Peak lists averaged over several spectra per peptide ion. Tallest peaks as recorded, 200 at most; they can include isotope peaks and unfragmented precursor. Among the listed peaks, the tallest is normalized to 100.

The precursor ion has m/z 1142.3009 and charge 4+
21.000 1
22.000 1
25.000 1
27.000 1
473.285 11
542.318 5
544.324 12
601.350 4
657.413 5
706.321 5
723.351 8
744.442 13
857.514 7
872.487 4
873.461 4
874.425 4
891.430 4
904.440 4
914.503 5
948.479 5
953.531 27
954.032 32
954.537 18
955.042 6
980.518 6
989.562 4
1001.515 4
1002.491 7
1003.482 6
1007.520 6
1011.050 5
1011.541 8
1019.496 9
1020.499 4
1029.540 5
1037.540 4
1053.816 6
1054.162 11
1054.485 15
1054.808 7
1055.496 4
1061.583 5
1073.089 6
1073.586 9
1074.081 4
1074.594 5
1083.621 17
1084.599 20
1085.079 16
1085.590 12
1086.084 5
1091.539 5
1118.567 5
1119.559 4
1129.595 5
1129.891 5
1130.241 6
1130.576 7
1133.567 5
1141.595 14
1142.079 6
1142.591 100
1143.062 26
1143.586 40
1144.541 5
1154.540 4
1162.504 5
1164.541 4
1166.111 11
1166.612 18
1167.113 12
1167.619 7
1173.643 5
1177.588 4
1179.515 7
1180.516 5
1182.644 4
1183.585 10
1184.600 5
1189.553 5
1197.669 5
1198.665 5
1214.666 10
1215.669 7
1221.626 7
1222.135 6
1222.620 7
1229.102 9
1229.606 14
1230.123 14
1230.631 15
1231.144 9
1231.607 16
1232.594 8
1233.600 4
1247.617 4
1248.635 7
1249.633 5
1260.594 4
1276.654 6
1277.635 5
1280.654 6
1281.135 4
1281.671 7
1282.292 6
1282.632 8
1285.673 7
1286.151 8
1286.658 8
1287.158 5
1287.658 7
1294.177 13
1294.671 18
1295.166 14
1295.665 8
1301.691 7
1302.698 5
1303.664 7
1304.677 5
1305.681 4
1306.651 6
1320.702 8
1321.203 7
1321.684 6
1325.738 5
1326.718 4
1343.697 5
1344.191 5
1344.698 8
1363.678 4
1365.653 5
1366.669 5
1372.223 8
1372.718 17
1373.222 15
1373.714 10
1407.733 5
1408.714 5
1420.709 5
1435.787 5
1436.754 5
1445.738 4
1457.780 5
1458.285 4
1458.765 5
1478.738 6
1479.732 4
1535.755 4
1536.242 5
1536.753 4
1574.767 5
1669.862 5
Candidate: LFSFN[Deamidated]NPAGAC[Carbamidomethyl]PTC[Carbamidomethyl]DGLGVQQYFDPDRVIQNPELSLAGGAIR (about even); alternatively LFSFNN[Deamidated]PAGAC[Carbamidomethyl]PTC[Carbamidomethyl]DGLGVQQYFDPDRVIQNPELSLAGGAIR (less likely); alternatively LFSFNNPAGAC[Carbamidomethyl]PTC[Carbamidomethyl]DGLGVQ[Deamidated]QYFDPDRVIQNPELSLAGGAIR (less likely); alternatively LFSFNNPAGAC[Carbamidomethyl]PTC[Carbamidomethyl]DGLGVQQYFDPDRVIQN[Deamidated]PELSLAGGAIR (less likely)
Too few site-determining ions to place the modification firmly.
Assigned peaks (first sequence): 473.285 y5, 542.318 y11^2+, 544.324 y6, 657.413 y7, 706.321 b6-H2O, 744.442 y8, 857.514 y9, 874.425 b8-H2O, 953.531 y18^2+, 954.032 y18^2+ isotope, 954.537 y18^2+ 2nd isotope, 955.042 y18^2+ 3rd isotope, 1002.491 b10-H2O, 1003.482 b10-NH3, 1011.050 y19^2+, 1011.541 y19^2+ isotope, 1083.621 y11, 1084.599 y20^2+, 1129.595 y31^3+, 1162.504 b11-H2O, 1166.111 y21^2+, 1166.612 y21^2+ isotope, 1167.113 y21^2+ 2nd isotope, 1167.619 y21^2+ 3rd isotope, 1197.669 y12, 1198.665 y12 isotope, 1221.626 y22-NH3^2+, 1222.135 y22-NH3^2+ isotope, 1222.620 y22-NH3^2+ 2nd isotope, 1230.123 y22^2+, 1230.631 y22^2+ isotope, 1231.144 y22^2+ 2nd isotope, 1281.671 y36^3+, 1285.673 y23-NH3^2+, 1294.177 y23^2+, 1294.671 y23^2+ isotope, 1295.166 y23^2+ 2nd isotope, 1295.665 y23^2+ 3rd isotope, 1325.738 y13, 1343.697 y24^2+, 1344.191 y24^2+ isotope, 1344.698 y24^2+ 2nd isotope, 1363.678 y25-NH3^2+, 1372.223 y25^2+, 1372.718 y25^2+ isotope, 1373.222 y25^2+ 2nd isotope, 1373.714 y25^2+ 3rd isotope

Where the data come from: The sample was obtained from Escherichia coli. Ions fragmented via HCD.